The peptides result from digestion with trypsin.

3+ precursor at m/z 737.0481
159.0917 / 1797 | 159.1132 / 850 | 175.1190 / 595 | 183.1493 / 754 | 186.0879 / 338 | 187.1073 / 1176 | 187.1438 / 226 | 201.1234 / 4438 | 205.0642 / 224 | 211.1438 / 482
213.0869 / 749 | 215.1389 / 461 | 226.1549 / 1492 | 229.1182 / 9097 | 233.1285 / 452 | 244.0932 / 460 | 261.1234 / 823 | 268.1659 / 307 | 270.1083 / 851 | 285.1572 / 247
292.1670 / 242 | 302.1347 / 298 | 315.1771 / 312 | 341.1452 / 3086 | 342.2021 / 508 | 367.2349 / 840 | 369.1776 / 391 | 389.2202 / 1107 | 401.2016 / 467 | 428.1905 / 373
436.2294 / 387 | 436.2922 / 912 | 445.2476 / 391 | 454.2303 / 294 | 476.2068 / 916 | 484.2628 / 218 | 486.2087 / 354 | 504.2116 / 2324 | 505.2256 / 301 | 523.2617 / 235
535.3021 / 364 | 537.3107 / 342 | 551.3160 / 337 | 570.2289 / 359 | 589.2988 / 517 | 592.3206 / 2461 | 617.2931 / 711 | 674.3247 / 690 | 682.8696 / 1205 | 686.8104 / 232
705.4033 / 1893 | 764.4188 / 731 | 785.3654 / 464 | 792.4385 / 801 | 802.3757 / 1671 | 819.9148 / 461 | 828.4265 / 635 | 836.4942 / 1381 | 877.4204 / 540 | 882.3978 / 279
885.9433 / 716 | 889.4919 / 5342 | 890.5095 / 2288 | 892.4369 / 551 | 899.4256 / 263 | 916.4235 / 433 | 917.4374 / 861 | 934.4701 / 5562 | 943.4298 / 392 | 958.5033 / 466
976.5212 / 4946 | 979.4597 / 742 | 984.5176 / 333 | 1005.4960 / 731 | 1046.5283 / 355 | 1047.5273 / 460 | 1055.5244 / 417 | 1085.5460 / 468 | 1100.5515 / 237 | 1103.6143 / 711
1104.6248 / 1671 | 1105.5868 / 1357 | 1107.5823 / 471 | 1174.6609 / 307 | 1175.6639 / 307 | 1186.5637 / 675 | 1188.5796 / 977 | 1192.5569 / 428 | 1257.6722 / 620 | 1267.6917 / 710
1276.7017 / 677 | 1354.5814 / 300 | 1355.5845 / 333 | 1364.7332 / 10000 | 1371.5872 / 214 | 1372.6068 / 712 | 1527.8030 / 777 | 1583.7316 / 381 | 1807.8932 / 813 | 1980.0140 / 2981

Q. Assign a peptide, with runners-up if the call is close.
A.
  VELPDQYPYKSPSIGFVNR | 0.99

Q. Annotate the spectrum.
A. 1364.7332 y(12), 229.1182 b(2), 934.4701 y(16)^2, 889.4919 y(8), 976.5212 y(9), 201.1234 a(2), 341.1452 int PDQ, 592.3206 y(5), 504.2116 int PDQY, 705.4033 y(6), 1104.6248 y(10), 682.8696 y(12)^2, 389.2202 int PYK, 261.1234 int YP, 792.4385 y(7), 1527.8030 y(13), 183.1493 int LP-CO, 213.0869 int PD, 885.9433 y(15)^2, 828.4265 y(14)^2, 175.1190 y(1), 342.2021 b(3), 211.1438 int LP, 958.5033 y(9)-H2O, 819.9148 y(14)-NH3^2, 244.0932 int DQ, 233.1285 int YP-CO, 1055.5244 y(18)^2, 445.2476 y(8)^2, 535.3021 y(4), 1046.5283 y(18)-H2O^2, 454.2303 int LPDQ, 292.1670 int YK